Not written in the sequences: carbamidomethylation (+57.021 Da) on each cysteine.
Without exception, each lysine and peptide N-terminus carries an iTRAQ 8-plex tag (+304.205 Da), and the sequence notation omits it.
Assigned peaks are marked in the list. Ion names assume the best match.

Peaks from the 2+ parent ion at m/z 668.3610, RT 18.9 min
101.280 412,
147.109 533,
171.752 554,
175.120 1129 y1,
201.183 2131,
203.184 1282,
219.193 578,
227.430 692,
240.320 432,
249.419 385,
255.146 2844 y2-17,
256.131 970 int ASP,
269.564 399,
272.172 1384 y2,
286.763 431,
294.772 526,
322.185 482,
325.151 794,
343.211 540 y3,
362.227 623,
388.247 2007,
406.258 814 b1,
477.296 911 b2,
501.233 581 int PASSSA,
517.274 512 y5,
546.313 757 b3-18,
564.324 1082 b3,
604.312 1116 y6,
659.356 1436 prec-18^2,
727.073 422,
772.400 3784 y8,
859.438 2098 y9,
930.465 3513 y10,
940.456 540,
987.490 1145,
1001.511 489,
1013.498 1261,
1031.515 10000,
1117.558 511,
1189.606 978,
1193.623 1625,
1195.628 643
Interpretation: TASPASSSAPR (99%)
Error: -1.7 ppm
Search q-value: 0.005
Observed mass: 1334.707 Da
Termini: one end was not made by the enzyme
Order not shown by the fragments: P4-A5

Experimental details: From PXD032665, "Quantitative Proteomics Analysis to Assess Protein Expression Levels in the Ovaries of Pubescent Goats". Organism: Capra hircus. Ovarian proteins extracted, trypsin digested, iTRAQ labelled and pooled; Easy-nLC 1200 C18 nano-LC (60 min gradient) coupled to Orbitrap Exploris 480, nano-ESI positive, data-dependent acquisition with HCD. Conditions of this sample: strain: Anhui white goat; material: ovary; itraq mix: prepubertal and pubertal ovaries. Digestion: trypsin.